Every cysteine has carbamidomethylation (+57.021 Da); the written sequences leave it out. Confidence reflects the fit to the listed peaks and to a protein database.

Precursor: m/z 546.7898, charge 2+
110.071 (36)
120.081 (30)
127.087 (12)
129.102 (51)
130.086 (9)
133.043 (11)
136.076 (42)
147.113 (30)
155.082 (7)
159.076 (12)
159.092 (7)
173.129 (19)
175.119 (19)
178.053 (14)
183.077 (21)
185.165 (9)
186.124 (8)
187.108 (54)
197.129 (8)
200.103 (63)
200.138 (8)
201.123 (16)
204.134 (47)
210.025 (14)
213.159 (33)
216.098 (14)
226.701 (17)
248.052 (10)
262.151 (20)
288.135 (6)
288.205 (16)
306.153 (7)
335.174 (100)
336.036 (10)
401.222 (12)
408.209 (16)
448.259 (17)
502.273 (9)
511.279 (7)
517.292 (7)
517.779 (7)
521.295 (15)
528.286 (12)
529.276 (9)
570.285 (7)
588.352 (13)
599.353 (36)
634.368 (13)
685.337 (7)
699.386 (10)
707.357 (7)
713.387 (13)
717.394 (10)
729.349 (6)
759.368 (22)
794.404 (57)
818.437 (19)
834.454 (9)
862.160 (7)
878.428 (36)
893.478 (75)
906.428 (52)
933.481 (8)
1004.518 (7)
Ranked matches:
1. AQVCLISSSK, 99%
Mods: only the fixed ones
Calculated mass: 1091.5645 Da
Bond coverage: 7 of 9
Residues the ladder does not order: none
Fragment assignments:
| m/z | ion |
|---|---|
| 129.10 | y1-H2O |
| 130.09 | y1-NH3 |
| 133.04 | C(cam) immonium |
| 147.11 | y1 |
| 183.08 | b2-NH3 |
| 200.10 | b2 |
| 408.21 | y4 |
| 502.27 | y9-H2O(2+) |
| 511.28 | y9(2+) |
| 521.30 | y5 |
| 634.37 | y6 |
| 794.40 | y7 |
| 893.48 | y8 |
| 1004.52 | y9-NH3 |

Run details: The sample analysed here came from Homo sapiens. Recorded for this sample: material: cell lysate immunoprecipitate; genotype: USP20-Flag overexpression; treatment: control IgG pull-down. Cleavage enzyme: trypsin. The instrument used was Orbitrap Exploris 480. The software merged each recognised isotope cluster into one peak at charge 1.